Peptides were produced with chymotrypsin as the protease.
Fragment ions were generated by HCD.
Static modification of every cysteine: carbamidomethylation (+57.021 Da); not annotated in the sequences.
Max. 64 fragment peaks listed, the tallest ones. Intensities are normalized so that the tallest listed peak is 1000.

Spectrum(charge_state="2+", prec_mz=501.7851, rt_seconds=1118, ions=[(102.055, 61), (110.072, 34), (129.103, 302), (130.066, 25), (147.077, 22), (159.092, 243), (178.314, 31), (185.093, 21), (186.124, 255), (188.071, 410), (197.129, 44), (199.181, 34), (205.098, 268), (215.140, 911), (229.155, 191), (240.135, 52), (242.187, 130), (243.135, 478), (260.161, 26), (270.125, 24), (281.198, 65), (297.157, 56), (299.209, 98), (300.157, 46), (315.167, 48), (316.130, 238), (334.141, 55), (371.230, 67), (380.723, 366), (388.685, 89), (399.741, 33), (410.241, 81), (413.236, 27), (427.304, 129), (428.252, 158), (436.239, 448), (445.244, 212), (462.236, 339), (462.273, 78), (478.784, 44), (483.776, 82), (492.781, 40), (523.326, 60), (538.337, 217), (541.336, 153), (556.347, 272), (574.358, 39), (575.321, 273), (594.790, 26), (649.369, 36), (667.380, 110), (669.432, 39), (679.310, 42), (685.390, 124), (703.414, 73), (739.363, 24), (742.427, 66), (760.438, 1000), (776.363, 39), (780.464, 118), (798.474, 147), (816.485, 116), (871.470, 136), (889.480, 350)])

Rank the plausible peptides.
LEGKIKEW (0.99)

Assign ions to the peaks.
205.098 → y1
334.141 → y2
462.236 → y3
575.321 → y4
703.414 → y5
760.438 → y6
380.723 → y6^2
889.480 → y7
445.244 → y7^2
243.135 → b2
300.157 → b3
428.252 → b4
541.336 → b5
669.432 → b6
798.474 → b7
399.741 → b7^2
316.130 → y2-H2O
742.427 → y6-H2O
871.470 → y7-H2O
436.239 → y7-H2O^2
410.241 → b4-H2O
523.326 → b5-H2O
780.464 → b7-H2O
215.140 → a2
492.781 → precursor-H2O^2
186.124 → internal GK
242.187 → internal KI
297.157 → internal EGK-H2O
299.209 → internal GKI
315.167 → internal EGK
371.230 → internal IKE
427.304 → internal GKIK
102.055 → immonium E
159.092 → immonium W

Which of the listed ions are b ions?
b2, b3, b4, b5, b6 and b7.

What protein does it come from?
Keratin, type I cytoskeletal 10 (KRT10, P13645), residues 174 to 181.

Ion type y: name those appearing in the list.
y1, y2, y3, y4, y5, y6 and y7.

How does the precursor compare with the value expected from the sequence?
The calculated m/z is 501.7846, so the error is +1.1 ppm.